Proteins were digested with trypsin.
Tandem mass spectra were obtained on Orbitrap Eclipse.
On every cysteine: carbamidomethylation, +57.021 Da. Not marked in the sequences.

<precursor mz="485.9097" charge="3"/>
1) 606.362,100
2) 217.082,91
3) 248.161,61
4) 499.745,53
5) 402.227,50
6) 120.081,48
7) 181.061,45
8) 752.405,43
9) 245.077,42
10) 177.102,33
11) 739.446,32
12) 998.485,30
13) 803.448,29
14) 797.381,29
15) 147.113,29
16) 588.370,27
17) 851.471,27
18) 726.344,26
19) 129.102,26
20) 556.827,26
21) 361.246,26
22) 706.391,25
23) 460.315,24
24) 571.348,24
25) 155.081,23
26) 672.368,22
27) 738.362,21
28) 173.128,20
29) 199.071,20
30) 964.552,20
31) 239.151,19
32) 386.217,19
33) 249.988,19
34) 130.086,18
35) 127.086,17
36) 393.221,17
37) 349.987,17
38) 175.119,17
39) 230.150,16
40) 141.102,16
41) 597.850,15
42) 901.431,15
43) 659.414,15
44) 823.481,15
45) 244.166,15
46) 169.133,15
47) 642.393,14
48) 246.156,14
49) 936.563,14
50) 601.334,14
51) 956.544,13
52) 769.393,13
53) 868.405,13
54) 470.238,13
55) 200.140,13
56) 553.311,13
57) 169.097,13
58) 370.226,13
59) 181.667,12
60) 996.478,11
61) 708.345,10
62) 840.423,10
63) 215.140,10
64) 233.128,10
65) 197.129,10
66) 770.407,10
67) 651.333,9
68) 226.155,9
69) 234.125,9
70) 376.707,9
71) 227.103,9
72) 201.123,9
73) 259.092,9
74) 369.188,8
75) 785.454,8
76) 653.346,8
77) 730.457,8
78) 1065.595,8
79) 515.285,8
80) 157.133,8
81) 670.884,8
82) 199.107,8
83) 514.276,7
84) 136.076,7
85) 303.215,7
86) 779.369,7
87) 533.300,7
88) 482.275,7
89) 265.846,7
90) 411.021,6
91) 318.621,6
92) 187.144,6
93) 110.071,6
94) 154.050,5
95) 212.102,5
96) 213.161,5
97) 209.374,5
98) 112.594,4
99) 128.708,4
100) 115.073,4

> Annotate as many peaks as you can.
ion	m/z
y1 +R	175.119
y3 +PN	386.217
y4 +Q	514.276
y5 +H	651.333
y6 +S	738.362
y7 +Y	901.431
y8 +P	998.485
y8++	499.745
y3-NH3	369.188
a2	177.102
a3	234.125
Imm-H	110.071
Imm-F	120.081
Imm-Y	136.076

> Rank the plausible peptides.
GFGPVPYSHQPNR (confidence 0.99)
Probable second peptide in the scan: DEVRPEAAQVLTK [z=3] - y1 147.113, b2 245.077, y2 248.161, y3 361.246, y4 460.315, y5 588.370, y6 659.414, b6 726.344, b7 797.381, y9 956.544, b9 996.478